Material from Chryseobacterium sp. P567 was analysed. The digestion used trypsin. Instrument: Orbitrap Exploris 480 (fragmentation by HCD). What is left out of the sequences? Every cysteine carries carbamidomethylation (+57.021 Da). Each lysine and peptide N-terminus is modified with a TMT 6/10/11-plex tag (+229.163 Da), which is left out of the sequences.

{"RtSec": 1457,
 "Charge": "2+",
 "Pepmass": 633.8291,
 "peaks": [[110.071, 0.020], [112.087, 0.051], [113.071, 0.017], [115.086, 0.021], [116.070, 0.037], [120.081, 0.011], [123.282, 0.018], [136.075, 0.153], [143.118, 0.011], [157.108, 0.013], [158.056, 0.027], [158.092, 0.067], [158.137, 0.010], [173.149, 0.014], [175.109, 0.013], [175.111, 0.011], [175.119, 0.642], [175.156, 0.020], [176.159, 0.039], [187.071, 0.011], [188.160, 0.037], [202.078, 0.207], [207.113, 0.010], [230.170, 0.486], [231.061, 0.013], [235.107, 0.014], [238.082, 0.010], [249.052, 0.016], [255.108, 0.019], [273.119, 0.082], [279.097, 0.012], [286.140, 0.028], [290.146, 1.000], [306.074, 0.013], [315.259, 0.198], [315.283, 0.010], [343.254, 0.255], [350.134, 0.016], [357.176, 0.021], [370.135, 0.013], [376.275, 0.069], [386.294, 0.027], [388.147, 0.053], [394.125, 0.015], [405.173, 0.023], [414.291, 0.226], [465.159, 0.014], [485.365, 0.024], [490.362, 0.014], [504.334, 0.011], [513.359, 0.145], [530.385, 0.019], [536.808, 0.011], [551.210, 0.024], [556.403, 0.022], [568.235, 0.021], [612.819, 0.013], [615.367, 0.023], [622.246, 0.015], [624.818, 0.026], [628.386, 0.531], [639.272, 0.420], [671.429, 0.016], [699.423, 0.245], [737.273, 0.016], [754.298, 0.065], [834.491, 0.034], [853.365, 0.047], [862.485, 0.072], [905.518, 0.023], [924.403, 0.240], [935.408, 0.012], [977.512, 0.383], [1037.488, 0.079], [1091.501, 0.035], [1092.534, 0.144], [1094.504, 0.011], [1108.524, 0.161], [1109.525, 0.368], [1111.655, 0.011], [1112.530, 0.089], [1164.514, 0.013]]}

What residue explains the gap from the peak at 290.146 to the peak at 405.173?
The residue matching the gap of 115.027 is aspartate (D), residue mass 115.027.

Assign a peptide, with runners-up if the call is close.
{"IAVDAYDDR": "99%"}

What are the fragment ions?
175.119 y1+, 290.146 y2+, 405.173 y3+, 568.235 y4+, 639.272 y5+, 754.298 y6+, 853.365 y7+, 924.403 y8+, 343.254 b1+, 414.291 b2+, 513.359 b3+, 628.386 b4+, 699.423 b5+, 862.485 b6+, 977.512 b7+, 1092.534 b8+, 157.108 y1-H2O+, 158.092 y1-NH3+, 273.119 y2-NH3+, 388.147 y3-NH3+, 551.210 y4-NH3+, 622.246 y5-NH3+, 737.273 y6-NH3+, 315.259 a1+, 386.294 a2+, 485.365 a3+, 671.429 a5+, 834.491 a6+, 624.818 parent-H2O++, 187.071 DA internal, 207.113 AY-CO internal, 231.061 DD internal, 235.107 AY internal, 279.097 YD internal, 286.140 AVD internal, 350.134 DAY internal, 357.176 AVDA internal, 394.125 YDD internal, 465.159 DAYD internal, 112.087 immonium R-NH3, 136.075 immonium Y, 230.170 intact tag